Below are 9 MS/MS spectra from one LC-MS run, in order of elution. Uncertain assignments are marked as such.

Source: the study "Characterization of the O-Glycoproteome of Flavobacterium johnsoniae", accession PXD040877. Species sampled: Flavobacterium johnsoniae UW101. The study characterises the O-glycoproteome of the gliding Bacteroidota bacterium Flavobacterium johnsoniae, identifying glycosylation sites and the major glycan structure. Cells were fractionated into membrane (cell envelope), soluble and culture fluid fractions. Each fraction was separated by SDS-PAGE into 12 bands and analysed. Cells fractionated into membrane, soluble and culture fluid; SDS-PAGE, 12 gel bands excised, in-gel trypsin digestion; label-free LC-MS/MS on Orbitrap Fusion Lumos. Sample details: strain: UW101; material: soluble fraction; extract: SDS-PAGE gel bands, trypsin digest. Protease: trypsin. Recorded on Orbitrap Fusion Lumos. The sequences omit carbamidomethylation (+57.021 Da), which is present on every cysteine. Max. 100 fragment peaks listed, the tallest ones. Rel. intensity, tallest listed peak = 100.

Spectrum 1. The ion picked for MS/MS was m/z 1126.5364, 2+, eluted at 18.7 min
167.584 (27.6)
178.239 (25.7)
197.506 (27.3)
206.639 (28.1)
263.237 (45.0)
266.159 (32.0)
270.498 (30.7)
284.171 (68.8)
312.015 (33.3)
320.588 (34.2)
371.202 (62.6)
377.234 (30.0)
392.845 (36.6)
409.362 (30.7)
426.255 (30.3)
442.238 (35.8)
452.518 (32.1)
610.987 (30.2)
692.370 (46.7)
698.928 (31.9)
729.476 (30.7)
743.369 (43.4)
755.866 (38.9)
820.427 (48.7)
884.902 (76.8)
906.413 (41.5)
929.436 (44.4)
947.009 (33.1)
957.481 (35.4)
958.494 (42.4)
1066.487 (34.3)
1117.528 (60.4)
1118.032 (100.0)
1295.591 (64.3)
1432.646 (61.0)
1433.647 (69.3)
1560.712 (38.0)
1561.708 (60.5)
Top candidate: ILAADAHGAHGTAHGESAE(me)ASHK
Estimated confidence: doubtful
Explained peaks:
1118.032  p-17(2+)
884.902  y18(2+)
1433.647  y14 isotope
284.171  y2
1295.591  y13
371.202  y3
1432.646  y14
1561.708  y16 isotope
1117.528  p-18(2+)
820.427  b9
692.370  b7
929.436  y9
743.369  y7
1560.712  y16
442.238  y4
957.481  b10
1066.487  y10
266.159  y2-18

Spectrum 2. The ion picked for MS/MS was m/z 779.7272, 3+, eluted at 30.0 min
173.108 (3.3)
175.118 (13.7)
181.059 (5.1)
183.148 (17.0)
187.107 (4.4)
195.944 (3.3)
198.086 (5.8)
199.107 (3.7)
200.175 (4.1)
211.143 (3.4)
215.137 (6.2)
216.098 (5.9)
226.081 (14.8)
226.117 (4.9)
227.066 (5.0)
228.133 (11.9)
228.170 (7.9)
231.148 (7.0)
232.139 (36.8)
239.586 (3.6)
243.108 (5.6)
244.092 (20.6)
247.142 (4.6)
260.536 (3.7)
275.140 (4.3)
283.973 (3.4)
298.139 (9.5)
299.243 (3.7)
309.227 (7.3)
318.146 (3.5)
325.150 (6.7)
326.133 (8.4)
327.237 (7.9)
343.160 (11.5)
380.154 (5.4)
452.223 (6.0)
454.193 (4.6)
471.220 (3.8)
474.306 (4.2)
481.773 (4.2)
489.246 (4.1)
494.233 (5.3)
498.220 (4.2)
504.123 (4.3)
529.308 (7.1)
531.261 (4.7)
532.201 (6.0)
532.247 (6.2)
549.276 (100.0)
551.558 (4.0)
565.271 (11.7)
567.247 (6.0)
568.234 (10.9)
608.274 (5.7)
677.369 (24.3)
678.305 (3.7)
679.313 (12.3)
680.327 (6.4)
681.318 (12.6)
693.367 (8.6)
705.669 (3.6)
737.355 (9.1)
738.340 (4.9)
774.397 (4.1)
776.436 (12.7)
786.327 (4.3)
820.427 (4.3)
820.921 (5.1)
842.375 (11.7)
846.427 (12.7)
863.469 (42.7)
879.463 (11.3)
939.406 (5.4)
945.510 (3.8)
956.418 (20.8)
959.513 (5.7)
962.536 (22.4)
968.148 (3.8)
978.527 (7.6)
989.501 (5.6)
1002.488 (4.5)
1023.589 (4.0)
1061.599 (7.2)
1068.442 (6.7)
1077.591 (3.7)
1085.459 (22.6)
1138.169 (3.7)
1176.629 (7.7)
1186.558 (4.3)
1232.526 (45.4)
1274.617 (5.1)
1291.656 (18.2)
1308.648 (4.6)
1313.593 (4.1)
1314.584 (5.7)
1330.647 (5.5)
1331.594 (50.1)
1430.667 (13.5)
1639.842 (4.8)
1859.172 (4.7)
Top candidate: unidentified

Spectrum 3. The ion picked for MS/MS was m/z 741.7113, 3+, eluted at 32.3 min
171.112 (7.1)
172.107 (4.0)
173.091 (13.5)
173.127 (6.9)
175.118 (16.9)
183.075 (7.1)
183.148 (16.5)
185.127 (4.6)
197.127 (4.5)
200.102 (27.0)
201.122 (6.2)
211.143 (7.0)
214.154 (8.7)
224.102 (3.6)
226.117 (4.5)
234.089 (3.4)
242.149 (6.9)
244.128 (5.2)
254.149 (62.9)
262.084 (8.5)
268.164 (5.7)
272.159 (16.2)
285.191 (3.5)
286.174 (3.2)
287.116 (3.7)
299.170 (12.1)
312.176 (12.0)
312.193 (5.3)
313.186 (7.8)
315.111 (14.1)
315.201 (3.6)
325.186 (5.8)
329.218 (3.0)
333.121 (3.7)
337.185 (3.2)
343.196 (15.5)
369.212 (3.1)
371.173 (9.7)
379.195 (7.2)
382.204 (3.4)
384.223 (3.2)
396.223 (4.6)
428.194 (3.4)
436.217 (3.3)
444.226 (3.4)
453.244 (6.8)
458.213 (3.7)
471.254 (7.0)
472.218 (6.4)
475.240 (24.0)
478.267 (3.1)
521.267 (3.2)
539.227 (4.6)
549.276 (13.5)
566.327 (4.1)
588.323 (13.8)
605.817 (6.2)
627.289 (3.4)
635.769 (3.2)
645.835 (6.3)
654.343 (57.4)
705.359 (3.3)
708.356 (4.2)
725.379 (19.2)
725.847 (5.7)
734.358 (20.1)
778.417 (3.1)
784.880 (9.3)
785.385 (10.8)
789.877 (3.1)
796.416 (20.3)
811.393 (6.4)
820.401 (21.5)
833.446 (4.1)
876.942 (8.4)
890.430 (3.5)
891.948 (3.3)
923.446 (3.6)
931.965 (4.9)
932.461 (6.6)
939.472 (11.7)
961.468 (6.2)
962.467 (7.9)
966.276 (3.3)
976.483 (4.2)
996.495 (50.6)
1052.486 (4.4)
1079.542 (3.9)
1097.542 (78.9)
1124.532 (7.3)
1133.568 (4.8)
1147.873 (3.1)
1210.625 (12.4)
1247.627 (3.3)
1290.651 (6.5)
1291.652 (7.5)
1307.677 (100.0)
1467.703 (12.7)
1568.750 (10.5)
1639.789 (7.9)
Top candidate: ATVAQIATCPITGE(me)AHLYHR
Estimated confidence: fairly confident
Explained peaks:
1307.677  y11
1097.542  y9
254.149  b3-18
654.343  y11(2+)
996.495  y8
200.102  internal-AQ
475.240  y3
820.401  y14(2+)
796.416  y6
734.358  y12(2+)
725.379  y5
175.118  y1
183.148  internal-PI-28
272.159  b3
343.196  b4
315.111  internal-ATC-18
588.323  y4
173.091  b2
549.276  y9(2+)
1467.703  y12
1210.625  y10
299.170  internal-VAQ
312.176  y2
939.472  y7
785.385  y13(2+) isotope
1568.750  y13
371.173  internal-CPI
784.880  y13(2+)
214.154  internal-QI-28
262.084  internal-TC
876.942  y15(2+)
1639.789  y14
313.186  internal-AQI
1291.652  y11-17 isotope
171.112  internal-VA
211.143  internal-PI
471.254  b5
242.149  internal-QI
173.127  internal-TV-28
453.244  b5-18
932.461  y16-17(2+)
1290.651  y11-17
811.393  y14-18(2+)
472.218  internal-TCPI
645.835  y11-17(2+)
201.122  internal-TV
605.817  y10(2+)
325.186  b4-18
725.847  y12-17(2+)
268.164  internal-IAT-18
931.965  y16-18(2+)
185.127  internal-IA
976.483  y17(2+)
708.356  y5-17
566.327  b6-18
172.107  internal-AQ-28
333.121  internal-ATC
458.213  y3-17
315.201  a4
234.089  internal-TC-28
384.223  internal-AQIA
286.174  internal-IAT
369.212  internal-PITG

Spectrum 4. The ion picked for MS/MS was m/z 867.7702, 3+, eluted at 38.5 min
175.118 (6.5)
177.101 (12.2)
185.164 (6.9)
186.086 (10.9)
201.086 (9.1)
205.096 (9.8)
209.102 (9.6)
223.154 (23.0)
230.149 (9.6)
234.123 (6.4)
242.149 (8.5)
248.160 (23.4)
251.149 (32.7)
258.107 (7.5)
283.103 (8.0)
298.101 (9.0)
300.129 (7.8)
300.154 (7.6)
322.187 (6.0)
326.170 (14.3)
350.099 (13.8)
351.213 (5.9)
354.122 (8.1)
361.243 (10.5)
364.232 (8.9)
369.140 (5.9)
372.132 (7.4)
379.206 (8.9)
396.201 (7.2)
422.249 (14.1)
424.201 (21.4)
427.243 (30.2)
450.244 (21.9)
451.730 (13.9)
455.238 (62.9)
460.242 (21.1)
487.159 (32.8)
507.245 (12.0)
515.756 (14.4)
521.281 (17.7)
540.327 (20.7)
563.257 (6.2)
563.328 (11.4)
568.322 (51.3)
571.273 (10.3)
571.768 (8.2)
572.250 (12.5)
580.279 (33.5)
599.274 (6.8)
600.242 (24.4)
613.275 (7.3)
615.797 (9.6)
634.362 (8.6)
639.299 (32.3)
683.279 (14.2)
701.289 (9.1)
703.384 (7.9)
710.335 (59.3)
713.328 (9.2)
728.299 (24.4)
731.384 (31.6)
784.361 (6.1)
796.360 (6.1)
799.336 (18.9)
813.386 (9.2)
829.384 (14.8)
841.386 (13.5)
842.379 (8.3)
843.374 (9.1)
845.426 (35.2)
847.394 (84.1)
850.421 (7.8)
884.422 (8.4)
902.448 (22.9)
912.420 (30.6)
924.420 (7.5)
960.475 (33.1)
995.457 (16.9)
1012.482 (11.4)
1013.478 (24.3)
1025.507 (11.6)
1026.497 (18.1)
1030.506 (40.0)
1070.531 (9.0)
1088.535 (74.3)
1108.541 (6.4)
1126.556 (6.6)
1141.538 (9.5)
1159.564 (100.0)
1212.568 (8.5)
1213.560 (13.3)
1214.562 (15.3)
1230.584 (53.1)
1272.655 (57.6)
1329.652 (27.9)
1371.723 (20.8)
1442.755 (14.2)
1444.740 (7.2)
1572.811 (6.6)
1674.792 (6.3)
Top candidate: GFLHLYNGQEAVLAGALHAM(diox)DLTK
Estimated confidence: fairly confident
Explained peaks:
847.394  y7
1088.535  y10
455.238  b4
710.335  y6
1272.655  y12
1230.584  b11
568.322  b5
1030.506  b9
845.426  b7
580.279  b10(2+)
960.475  y8
487.159  internal-HAM(diox)D
251.149  internal-LH
639.299  y5
731.384  b6
427.243  a4
1329.652  b12
1013.478  b9-17
248.160  y2
223.154  internal-LH-28
902.448  b8
424.201  y7(2+)
1371.723  y13
540.327  a5
1214.562  b11-17 isotope
829.384  y7-18
515.756  b9(2+)
451.730  b8(2+)
350.099  internal-AM(diox)D
1213.560  b11-17
177.101  a2
507.245  b9-17(2+)
186.086  internal-GQ
361.243  y3
571.273  b10-18(2+)
205.096  b2
615.797  b11(2+)
230.149  y2-18
209.102  internal-HA
1141.538  b10-18
201.086  internal-EA
1070.531  y10-18
364.232  internal-LHL
379.206  internal-GALH
1212.568  b11-18
242.149  internal-LAG
571.768  b10-17(2+)
300.129  internal-NGQ
300.154  internal-EAV
258.107  internal-QE
372.132  internal-HAM(diox)
322.187  internal-ALH

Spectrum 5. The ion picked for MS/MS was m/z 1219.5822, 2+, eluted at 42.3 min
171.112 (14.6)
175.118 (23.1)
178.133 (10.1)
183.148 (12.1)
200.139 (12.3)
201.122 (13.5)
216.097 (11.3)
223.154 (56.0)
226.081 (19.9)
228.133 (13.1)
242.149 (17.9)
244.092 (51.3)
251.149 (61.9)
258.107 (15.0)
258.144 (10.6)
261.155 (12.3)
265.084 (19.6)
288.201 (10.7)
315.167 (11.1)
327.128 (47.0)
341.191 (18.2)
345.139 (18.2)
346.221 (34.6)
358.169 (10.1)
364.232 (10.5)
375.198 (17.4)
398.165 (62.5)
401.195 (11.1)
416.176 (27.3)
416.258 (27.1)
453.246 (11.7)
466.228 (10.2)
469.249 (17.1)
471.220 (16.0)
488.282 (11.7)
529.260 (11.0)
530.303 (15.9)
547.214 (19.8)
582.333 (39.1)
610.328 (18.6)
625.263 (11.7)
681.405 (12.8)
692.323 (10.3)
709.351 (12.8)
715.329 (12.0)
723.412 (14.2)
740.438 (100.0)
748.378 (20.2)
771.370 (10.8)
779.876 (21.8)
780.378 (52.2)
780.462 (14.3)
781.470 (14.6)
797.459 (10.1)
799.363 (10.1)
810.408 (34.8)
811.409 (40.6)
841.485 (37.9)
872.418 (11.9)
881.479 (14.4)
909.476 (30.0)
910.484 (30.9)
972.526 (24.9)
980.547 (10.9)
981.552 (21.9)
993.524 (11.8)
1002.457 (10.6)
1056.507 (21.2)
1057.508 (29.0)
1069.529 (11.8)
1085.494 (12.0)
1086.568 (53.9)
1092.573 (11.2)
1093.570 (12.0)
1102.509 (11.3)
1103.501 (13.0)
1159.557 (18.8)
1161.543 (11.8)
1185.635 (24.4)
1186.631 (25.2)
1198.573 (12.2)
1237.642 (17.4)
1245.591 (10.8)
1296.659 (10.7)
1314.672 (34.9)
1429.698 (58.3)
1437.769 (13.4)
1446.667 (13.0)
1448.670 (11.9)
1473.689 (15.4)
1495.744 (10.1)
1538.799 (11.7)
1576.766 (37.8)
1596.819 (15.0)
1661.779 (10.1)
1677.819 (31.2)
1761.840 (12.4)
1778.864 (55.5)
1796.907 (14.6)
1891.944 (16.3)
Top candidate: NETAMLTTFN(deam)EVNMTPINQIR
Estimated confidence: confident
Explained peaks:
740.438  y6
398.165  b4-18
1429.698  y12
1778.864  y15
1086.568  y9
780.378  y13-17(2+)
244.092  b2
327.128  b3-18
841.485  y7
1576.766  y13
1314.672  y11
1677.819  y14
416.176  b4
416.258  y3
1186.631  y10 isotope
972.526  y8
1185.635  y10
175.118  y1
226.081  b2-18
547.214  b5
345.139  b3
242.149  internal-QI
1891.944  y16
530.303  y4
723.412  y6-17
228.133  internal-IN
1761.840  y15-17
200.139  internal-IN-28
453.246  internal-PINQ
216.097  a2
288.201  y2
1296.659  y11-18

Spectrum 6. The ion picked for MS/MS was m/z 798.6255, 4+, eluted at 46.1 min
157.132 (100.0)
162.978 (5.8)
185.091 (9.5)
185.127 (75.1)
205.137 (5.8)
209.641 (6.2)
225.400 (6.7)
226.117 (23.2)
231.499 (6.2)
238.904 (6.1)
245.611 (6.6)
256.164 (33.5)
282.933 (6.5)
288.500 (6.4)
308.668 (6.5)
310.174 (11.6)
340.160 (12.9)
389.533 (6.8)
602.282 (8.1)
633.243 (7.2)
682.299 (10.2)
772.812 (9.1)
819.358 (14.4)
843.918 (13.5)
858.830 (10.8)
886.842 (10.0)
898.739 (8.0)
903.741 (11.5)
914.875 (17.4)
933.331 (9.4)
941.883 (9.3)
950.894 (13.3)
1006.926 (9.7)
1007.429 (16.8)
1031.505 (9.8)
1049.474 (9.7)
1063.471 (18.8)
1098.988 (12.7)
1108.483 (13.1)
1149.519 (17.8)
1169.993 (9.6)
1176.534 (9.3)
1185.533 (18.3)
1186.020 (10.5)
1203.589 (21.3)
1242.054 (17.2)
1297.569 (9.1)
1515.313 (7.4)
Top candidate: ALAIDPQNATALLAIGDAYYGANNQNEAYK, carrying a potassium ion in place of a proton (+37.956 Da) at an undetermined site
Estimated confidence: tentative
Explained peaks:
157.132  a2
185.127  b2
256.164  b3
226.117  internal-PQ
1063.471  y19(2+)
1149.519  y21(2+)
914.875  y16(2+)
1242.054  y23(2+)
1007.429  y18(2+) isotope
1108.483  y10
340.160  internal-PQN
1098.988  y20(2+)
310.174  y2
1006.926  y18(2+)
941.883  y17-17(2+)
1176.534  y22-17(2+)
1297.569  y24-17(2+)

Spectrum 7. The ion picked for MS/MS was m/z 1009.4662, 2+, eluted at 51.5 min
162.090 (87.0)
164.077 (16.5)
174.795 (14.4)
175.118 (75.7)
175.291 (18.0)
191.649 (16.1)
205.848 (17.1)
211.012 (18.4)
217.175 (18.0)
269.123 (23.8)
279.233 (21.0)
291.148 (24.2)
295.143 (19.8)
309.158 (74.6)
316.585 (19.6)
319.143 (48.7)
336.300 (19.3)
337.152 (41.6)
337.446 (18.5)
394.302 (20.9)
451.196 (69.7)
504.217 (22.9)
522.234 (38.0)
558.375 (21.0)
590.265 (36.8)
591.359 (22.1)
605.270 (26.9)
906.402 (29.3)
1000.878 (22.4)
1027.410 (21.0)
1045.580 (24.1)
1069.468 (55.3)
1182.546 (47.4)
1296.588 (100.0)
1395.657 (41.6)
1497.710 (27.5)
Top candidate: (ac)-FFNATVNLYNTTWNDR
Estimated confidence: fairly confident
Explained peaks:
1296.588  y10
162.090  a1
175.118  y1
309.158  a2
451.196  b3
1069.468  y8
319.143  b2-18
1182.546  y9
337.152  b2
1395.657  y11
522.234  b4
590.265  y4
906.402  y7
605.270  b5-18
504.217  b4-18

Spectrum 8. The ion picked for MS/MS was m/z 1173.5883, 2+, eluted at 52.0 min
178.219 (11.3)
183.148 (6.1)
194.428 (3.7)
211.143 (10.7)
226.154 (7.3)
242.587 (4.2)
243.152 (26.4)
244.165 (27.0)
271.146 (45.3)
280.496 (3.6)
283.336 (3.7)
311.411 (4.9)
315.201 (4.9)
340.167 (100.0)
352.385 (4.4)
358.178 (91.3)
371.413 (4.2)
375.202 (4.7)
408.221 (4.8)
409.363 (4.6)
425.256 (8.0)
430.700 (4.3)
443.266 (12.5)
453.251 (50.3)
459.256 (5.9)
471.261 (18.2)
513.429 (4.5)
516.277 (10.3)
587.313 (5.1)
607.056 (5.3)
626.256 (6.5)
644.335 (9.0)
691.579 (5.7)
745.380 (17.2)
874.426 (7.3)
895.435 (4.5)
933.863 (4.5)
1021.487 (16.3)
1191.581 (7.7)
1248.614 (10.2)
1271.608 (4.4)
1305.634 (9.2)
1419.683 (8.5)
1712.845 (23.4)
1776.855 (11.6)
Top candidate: (+26)-MLSIVPLM(ox)NGGGLFETGAGGSAPK
Estimated confidence: fairly confident
Explained peaks:
340.167  b3-18
358.178  b3
453.251  b4-18
271.146  b2
244.165  y2
243.152  a2
1712.845  y19-64
471.261  b4
745.380  y9
1021.487  y11
443.266  a4
1776.855  y19
211.143  internal-PL
516.277  y6
1248.614  y14
1305.634  y15
644.335  y8
1419.683  y16
1191.581  y13
874.426  y10
226.154  y2-18
183.148  internal-PL-28
459.256  y5
587.313  y7
315.201  y3
375.202  internal-GGLF

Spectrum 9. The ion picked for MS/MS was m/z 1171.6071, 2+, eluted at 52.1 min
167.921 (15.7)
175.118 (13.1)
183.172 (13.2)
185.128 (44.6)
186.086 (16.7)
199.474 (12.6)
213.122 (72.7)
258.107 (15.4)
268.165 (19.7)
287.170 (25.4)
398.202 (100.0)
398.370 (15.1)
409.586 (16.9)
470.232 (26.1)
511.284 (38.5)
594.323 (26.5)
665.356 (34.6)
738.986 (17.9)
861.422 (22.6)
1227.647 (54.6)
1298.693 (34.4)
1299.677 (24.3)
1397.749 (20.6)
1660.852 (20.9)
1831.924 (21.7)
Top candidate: (+26)-SVGQITAFDVAPAVVMFLGEHK
Estimated confidence: tentative
Explained peaks:
398.202  b4
213.122  b2
1227.647  y11
185.128  a2
511.284  b5
665.356  b7-18
1298.693  y12
594.323  b6-18
470.232  y4
861.422  y7
1831.924  y17
1397.749  y13
268.165  internal-VAP
186.086  internal-GQ